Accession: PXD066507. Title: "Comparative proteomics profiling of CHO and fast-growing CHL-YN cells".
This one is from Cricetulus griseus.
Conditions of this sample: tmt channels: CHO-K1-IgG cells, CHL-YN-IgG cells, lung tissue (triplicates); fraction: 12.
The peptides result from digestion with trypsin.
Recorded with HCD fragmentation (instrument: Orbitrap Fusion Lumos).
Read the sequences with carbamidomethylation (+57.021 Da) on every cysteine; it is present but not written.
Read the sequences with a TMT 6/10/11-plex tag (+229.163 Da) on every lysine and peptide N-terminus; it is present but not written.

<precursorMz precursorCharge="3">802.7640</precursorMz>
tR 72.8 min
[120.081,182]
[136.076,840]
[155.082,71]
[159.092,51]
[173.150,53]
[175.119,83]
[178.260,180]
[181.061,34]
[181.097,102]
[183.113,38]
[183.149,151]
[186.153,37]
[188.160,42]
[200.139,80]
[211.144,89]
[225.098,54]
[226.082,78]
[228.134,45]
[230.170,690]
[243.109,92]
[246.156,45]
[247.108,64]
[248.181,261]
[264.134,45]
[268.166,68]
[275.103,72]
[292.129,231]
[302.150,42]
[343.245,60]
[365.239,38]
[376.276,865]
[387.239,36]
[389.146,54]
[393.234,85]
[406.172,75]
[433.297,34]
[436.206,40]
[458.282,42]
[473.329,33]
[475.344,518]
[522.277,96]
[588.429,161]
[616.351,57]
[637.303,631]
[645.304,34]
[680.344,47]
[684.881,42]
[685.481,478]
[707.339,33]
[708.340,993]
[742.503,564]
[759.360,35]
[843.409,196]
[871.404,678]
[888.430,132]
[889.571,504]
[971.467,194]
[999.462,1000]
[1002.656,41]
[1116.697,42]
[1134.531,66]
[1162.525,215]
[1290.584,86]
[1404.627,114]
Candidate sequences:
1) YEDAYQYQNIFGPLVK, probability 0.99
Modifications: only the fixed ones | Chemical formula: C108[13C]8H170N22[15N]2O31 | Precursor mass error: +1.2 ppm | Matched intensity: 85% | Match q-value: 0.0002 | Measured neutral mass: 2405.270 Da | Residues whose order the peaks leave open: none
Assigned peaks: 376.276: y1 | 475.344: y2 | 588.429: y3 | 685.481: y4 | 343.245: y4^2+ | 742.503: y5 | 889.571: y6 | 1002.656: y7 | 1116.697: y8 | 393.234: b1 | 522.277: b2 | 637.303: b3 | 708.340: b4 | 871.404: b5 | 999.462: b6 | 1162.525: b7 | 1290.584: b8 | 1404.627: b9 | 365.239: a1 | 680.344: a4 | 843.409: a5 | 971.467: a6 | 1134.531: a7 | 155.082: internal GP | 183.149: internal PL-CO | 200.139: internal NI-CO | 211.144: internal PL | 228.134: internal NI | 243.109: internal QN | 264.134: internal YQ-CO | 268.166: internal GPL | 292.129: internal YQ | 302.150: internal FGP | 406.172: internal YQN | 120.081: immonium F | 136.076: immonium Y | 230.170: cleaved tag